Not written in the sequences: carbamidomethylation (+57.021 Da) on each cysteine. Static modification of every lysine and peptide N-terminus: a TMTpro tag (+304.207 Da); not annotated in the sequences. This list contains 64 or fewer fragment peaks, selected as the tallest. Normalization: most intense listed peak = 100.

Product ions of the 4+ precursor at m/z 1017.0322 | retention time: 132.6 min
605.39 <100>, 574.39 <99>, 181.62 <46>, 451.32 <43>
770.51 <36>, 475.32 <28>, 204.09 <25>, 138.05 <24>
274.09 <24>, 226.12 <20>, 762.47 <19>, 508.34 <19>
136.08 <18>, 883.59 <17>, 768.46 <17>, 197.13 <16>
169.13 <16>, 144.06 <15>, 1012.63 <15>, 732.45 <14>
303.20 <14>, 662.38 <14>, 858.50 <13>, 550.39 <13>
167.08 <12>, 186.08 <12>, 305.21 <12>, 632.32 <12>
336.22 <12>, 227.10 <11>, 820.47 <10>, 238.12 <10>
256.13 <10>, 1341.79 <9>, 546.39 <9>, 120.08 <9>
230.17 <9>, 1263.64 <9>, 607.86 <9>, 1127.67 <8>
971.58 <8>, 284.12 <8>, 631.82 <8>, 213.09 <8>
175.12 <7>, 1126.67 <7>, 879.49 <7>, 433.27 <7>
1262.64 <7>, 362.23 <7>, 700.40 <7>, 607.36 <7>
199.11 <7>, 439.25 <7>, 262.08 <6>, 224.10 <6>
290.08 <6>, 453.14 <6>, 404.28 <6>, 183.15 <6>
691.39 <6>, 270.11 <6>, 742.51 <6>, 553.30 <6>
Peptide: GLVPVLENSQGQLIYESAITCEYLDEAYPGK, fairly confident, 90%
Formula: C170[13C]14H288N38[15N]4O58S
Calculated monoisotopic mass: 4064.0949 Da
Mass error: +1.2 ppm
Bond coverage: 11 of 30
Residues the ladder does not order: P4-V5, S9-A27
Explained peaks:
136.08 → immonium Y
169.13 → internal VP-CO
197.13 → internal VP
262.08 → internal TC
290.08 → internal CE
303.20 → y3(2+)
305.21 → intact tag
362.23 → b1
439.25 → internal PVLE
451.32 → y1
453.14 → internal CEY
475.32 → b2
508.34 → y2
546.39 → a3
553.30 → internal PVLEN
574.39 → b3
605.39 → y3
742.51 → a5
768.46 → y4
770.51 → b5
883.59 → b6
1012.63 → b7
1126.67 → b8
1127.67 → b8+i

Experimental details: In terms of species, the sample is from Homo sapiens. Recorded for this sample: strain: RPE1; material: cells; tmt mix: wild type and Cdh1 mutant, barasertib and untreated. The digestion used trypsin. MS2 spectra: HCD, acquired on Orbitrap Eclipse.